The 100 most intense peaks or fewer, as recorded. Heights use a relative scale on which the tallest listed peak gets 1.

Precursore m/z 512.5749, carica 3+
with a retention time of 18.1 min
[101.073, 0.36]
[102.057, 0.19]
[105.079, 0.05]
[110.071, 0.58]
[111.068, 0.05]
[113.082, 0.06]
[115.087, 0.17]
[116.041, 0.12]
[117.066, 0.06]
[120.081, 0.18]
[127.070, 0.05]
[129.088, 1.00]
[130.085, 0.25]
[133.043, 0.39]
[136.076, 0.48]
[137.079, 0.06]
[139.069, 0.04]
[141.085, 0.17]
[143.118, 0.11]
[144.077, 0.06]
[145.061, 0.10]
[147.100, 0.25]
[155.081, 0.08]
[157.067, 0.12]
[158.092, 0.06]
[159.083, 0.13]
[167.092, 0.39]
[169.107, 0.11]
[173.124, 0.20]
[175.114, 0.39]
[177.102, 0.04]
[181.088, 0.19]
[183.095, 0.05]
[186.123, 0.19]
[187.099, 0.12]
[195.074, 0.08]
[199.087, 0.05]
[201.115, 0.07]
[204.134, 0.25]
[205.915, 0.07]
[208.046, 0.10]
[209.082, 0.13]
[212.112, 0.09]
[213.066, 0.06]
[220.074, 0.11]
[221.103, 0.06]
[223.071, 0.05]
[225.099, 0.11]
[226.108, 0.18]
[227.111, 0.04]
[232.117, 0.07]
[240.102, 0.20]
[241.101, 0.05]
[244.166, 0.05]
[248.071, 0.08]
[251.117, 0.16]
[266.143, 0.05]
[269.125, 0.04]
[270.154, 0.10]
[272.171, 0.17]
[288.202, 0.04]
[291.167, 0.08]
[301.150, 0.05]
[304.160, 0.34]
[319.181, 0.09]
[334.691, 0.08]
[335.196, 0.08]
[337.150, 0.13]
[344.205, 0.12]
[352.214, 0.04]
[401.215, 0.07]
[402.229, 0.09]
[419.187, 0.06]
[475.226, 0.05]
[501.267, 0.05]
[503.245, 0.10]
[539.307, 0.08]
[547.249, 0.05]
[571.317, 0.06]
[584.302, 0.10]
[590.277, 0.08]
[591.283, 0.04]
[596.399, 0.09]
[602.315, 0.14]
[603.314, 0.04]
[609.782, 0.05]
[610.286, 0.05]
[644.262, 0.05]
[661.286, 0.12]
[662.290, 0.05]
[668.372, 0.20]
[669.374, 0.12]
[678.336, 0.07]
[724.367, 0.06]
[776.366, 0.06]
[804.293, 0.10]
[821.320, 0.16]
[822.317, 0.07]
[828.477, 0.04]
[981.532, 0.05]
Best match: [Carbamidomethyl]-SIKDTIC[Carbamidomethyl]NQDER
Confidence in the match: 35%
Peak labels:
133.043: immonium C(cam)
304.160: y2
821.320: y6
602.315: b5
661.286: y5
584.302: b5-18
145.061: b1
804.293: y6-17
822.317: y6 isotope
419.187: y3
117.066: a1
158.092: y1-17
547.249: y4
501.267: b4
644.262: y5-17
662.290: y5 isotope
603.314: b5 isotope

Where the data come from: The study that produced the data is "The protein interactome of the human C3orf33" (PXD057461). The sample material stems from Homo sapiens. RIPA/IP buffer lysis, anti-Flag M2 magnetic bead pull-down, 3xFlag peptide elution, reduction, alkylation, trypsin digestion, C18 desalting; LC-MS/MS on Q Exactive. Experimental condition: strain: U2OS; material: cells; genotype: stable expression of 3xFlag-tagged C3orf33; treatment: anti-Flag affinity purification; medium: DMEM high glucose with 10% FBS; extract: anti-Flag bead eluate (3xFlag peptide competition). Cleavage enzyme: trypsin. Instrument used: Q Exactive.